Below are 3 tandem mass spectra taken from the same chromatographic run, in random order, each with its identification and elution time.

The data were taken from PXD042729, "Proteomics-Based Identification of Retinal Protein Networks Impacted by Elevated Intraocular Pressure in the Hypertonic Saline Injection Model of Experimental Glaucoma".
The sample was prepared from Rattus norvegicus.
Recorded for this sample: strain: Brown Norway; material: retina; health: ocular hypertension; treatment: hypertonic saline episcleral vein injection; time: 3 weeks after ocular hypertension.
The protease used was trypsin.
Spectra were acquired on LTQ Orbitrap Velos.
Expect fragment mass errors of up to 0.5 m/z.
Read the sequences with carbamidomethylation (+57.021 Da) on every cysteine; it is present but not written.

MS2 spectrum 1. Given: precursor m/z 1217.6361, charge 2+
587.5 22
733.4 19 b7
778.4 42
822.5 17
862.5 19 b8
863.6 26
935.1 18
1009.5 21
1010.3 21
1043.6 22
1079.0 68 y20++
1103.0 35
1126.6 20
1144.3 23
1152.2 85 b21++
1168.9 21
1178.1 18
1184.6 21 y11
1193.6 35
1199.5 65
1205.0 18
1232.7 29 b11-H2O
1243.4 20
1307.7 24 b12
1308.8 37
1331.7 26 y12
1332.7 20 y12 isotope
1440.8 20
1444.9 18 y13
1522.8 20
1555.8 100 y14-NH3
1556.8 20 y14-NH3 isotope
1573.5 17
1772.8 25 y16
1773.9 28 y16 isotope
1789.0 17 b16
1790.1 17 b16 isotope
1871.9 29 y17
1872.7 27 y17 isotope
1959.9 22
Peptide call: YDGKVVAEQLFGPRVEVENTAL, probability 99%
Eluted at 43.5 min

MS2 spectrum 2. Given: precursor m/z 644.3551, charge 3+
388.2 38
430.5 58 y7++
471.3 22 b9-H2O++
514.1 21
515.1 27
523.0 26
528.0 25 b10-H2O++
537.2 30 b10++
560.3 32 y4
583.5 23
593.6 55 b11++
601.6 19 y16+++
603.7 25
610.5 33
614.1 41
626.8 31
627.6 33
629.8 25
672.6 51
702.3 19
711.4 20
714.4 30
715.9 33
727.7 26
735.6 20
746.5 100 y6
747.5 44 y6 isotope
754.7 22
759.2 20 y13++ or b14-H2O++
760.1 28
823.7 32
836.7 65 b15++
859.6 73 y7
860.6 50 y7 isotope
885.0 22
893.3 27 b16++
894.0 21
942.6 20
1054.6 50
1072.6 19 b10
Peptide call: EGIDRTVMGILVSYHIK, probability 99%
Eluted at 44.9 min

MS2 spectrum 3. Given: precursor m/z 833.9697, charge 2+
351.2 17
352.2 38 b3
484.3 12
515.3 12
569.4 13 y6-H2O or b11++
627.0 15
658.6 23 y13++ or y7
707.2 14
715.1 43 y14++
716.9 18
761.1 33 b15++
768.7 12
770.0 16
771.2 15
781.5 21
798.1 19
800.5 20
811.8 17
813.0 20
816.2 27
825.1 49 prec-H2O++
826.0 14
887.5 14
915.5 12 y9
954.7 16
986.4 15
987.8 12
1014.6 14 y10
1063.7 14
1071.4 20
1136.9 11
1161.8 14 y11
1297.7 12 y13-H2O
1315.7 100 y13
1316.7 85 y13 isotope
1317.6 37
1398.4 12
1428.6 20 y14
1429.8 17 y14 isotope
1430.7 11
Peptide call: THLPGFVEQAGALKAK, probability 99%
Eluted at 23.1 min